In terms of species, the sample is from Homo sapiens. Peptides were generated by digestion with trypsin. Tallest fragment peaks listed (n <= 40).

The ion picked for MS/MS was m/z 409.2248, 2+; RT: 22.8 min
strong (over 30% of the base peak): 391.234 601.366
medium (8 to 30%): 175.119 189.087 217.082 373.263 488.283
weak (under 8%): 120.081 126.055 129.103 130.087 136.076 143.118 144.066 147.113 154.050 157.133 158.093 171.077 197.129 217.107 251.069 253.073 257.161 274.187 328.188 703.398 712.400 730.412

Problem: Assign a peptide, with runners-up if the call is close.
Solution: SELDVVR (99%)

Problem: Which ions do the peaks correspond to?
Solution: 175.119 y1, 274.187 y2, 488.283 y4, 601.366 y5, 730.412 y6, 217.082 b2, 158.093 y1-NH3, 257.161 y2-NH3, 712.400 y6-H2O, 189.087 a2, 328.188 int LDV

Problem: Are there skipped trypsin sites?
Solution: No missed cleavages.

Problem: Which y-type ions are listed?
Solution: y1, y2, y4, y5 and y6.

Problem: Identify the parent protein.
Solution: TOM1-like protein 2 (TOM1L2, Q6ZVM7), residues 226 to 232.